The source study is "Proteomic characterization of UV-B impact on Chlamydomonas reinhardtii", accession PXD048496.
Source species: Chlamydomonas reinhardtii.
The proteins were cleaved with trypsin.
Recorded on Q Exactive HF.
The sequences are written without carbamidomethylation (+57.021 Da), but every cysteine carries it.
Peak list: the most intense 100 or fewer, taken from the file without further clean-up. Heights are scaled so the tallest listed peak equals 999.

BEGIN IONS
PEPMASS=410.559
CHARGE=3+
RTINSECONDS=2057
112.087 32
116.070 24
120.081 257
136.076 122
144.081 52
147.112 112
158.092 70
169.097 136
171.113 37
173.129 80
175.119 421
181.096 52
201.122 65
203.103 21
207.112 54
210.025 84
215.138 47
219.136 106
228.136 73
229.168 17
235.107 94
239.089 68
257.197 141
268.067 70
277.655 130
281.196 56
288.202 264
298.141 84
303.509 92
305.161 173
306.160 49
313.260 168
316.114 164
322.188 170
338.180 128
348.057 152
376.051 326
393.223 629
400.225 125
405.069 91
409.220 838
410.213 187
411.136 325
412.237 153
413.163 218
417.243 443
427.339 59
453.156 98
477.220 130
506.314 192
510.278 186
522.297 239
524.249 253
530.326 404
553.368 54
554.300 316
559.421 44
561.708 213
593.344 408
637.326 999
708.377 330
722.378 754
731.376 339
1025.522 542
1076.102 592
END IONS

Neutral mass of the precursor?
1228.655 Da, which is the difference m/z − 1.00728 multiplied by 3.

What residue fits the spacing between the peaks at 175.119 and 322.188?
Difference 147.069, in line with phenylalanine (F) (residue mass 147.068).

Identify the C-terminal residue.
Arginine (R).

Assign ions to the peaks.
y1 175.119
y2 322.188
y3 393.223
y4 506.314
y5 593.344
y6 708.377
b3 338.180
b5 522.297
b6 637.326
y1-NH3 158.092
y2-NH3 305.161
imm R-NH3 112.087
imm F 120.081

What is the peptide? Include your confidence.
HTVALDSLAFR, probability 99%

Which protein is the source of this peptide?
Uncharacterized protein (CHLRE_17g744147v5, A0A2K3CS00), residues 422 to 432.

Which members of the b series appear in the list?
b3, b5 and b6.

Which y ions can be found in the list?
y1, y2, y3, y4, y5 and y6.

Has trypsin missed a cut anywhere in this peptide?
Missed cleavages: none.